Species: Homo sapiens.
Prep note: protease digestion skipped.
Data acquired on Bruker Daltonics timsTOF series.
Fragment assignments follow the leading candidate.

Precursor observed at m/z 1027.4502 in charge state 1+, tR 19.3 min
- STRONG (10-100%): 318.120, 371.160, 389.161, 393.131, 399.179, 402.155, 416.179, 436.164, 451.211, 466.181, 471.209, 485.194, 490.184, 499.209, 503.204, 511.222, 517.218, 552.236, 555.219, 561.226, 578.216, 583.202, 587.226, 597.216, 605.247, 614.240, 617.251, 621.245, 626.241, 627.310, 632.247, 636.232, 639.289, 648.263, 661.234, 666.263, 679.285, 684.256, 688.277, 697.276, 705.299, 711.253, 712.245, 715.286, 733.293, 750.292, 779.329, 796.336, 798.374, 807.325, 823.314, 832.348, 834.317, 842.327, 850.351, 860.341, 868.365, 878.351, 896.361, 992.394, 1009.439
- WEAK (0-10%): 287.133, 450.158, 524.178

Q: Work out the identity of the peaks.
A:
  511.222 y4
  639.289 y5 +Q
  318.120 b3 +TES
  389.161 b4 +A
  517.218 b5 +Q
  632.247 b6 +D
  733.293 b7 +T
  896.361 b8 +Y
  779.329 y7-18
  371.160 b4-18
  499.209 b5-18
  614.240 b6-18
  715.286 b7-18
  878.351 b8-18
  705.299 a7
  868.365 a8
  1009.439 p-18
  287.133 internal SAQ
  402.155 internal SAQD

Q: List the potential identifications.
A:
1) TESAQDTYL [firm, 99%]

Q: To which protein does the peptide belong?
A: Disks large-associated protein 4 (DLGAP4, Q9Y2H0), residues 582 to 590.

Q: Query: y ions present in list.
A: y4 and y5.